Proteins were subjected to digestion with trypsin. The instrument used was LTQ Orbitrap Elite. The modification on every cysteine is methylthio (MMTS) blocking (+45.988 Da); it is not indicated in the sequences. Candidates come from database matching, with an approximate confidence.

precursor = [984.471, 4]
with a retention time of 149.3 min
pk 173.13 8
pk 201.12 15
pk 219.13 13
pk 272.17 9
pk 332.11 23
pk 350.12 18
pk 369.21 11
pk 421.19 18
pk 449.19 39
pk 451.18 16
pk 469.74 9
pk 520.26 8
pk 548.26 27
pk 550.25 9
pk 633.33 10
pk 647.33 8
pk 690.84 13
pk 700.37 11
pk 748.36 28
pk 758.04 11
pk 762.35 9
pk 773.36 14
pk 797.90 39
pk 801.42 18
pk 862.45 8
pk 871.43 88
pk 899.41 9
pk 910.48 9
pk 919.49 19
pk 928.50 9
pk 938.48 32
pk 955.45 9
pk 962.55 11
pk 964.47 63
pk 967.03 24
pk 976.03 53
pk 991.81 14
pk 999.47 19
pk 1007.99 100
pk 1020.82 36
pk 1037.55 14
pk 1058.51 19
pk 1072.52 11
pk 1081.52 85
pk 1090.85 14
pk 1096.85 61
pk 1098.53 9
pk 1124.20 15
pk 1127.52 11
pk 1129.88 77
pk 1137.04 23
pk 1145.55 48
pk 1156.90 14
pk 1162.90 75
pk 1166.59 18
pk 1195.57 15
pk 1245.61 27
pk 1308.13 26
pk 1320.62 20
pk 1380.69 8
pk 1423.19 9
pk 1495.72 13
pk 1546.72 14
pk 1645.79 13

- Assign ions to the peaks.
  272.17: y2
700.37: y6
801.42: y7
938.48: y8
469.74: y8 2+
1037.55: y9
1166.59: y10
633.33: y11 2+
1380.69: y12
690.84: y12 2+
1495.72: y13
748.36: y13 2+
797.90: y14 2+
871.43: y15 2+
964.47: y16 2+
1007.99: y17 2+
1081.52: y18 2+
1145.55: y19 2+
1308.13: y22 2+
991.81: y25 3+
1020.82: y26 3+
1058.51: y27 3+
1096.85: y28 3+
1129.88: y29 3+
1162.90: y30 3+
201.12: b2
350.12: b3
449.19: b4
548.26: b5
647.33: b6
762.35: b7
1320.62: b12
1546.72: b14
1645.79: b15
999.47: y17-NH3 2+
1072.52: y18-H2O 2+
1137.04: y19-NH3 2+
332.11: b3-H2O
173.13: a2
421.19: a4
520.26: a5

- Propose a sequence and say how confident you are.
  VTCVVVDISKDDPEVQFSWFVDDVEVHTAQTQPR - 99%

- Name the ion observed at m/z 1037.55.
  The peak at m/z 1037.55 is assigned to y9, which represents the last 9 residues (VHTAQTQPR), charge 1+.